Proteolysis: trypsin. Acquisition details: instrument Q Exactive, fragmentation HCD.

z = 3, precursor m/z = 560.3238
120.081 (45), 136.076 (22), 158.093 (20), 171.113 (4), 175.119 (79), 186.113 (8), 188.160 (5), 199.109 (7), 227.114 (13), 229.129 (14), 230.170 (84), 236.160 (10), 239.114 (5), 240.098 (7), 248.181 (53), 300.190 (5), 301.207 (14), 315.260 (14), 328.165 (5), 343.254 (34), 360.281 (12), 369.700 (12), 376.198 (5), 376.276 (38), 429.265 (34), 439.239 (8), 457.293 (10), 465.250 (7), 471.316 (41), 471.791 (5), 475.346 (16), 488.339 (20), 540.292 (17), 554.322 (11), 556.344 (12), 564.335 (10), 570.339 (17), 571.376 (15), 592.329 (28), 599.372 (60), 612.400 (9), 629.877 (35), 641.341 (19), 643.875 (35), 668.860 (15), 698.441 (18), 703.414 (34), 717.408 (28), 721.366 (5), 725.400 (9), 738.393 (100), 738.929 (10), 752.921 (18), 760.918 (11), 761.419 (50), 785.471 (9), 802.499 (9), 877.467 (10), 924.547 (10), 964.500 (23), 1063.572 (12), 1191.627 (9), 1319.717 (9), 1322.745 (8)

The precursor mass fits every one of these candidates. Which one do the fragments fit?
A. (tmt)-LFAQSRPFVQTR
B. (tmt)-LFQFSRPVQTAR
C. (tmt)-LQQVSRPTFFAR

Choose C, (tmt)-LQQVSRPTFFAR. b and y ions matched to peaks: 4 for A, 5 for B and 15 for C.

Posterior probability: 0.99
Assigned peaks: 120.08 Imm-F; 158.09 y1-NH3+; 171.11 int. PT-CO; 175.12 y1+; 199.11 int. PT; 229.13 y2-NH3+; 230.17 tag ion; 315.26 a1+; 343.25 b1+; 369.70 y6++; 376.20 y3-NH3+; 439.24 y7-NH3++; 471.32 b2+; 540.29 y4+; 554.32 prec-H2O+++; 570.34 b8++; 571.38 a3+; 599.37 b3+; 641.34 y5+; 643.88 b9++; 668.86 y11++; 698.44 b4+; 717.41 b10++; 721.37 y6-NH3+; 738.39 y6+; 752.92 b11++; 785.47 b5+; 877.47 y7-NH3+; 924.55 b6-NH3+; 964.50 y8-NH3+; 1063.57 y9-NH3+; 1191.63 y10-NH3+